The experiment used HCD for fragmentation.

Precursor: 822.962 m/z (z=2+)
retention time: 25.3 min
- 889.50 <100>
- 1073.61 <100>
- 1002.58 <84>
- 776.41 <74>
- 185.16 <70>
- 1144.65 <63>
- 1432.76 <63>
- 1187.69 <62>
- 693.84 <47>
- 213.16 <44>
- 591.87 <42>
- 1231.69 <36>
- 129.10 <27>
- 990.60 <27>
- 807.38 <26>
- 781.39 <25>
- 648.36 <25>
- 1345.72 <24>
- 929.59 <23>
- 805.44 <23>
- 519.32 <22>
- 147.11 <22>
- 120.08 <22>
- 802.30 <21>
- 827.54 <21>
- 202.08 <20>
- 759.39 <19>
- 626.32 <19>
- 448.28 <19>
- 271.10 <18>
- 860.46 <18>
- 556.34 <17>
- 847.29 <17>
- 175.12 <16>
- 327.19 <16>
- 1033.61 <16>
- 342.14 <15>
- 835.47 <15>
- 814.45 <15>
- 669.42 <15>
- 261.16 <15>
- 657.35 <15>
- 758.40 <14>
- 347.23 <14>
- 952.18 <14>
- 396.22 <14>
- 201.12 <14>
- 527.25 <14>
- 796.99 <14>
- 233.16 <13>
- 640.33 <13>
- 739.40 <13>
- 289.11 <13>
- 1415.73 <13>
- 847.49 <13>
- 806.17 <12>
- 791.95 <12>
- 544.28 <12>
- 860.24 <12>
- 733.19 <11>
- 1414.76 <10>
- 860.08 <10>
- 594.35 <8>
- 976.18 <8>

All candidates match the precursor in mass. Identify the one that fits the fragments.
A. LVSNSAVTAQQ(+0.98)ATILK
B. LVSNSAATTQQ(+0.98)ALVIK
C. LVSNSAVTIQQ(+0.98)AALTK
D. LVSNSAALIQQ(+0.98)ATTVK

The peptide is LVSNSAALIQQ(+0.98)ATTVK (D).

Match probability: 98%
Peak annotations:
129.10,y1-18
147.11,y1
185.16,a2
201.12,int TV
202.08,int SN
213.16,b2
271.10,int SNS-18
289.11,int SNS
347.23,y3
396.22,b4-18
448.28,y4
519.32,y5
626.32,b7-17
648.36,y6
739.40,b8-17
758.40,y7-18
759.39,y7-17
776.41,y7
814.45,precursor-17^2+
889.50,y8
1002.58,y9
1073.61,y10
1144.65,y11
1231.69,y12
1345.72,y13
1414.76,y14-18
1415.73,y14-17
1432.76,y14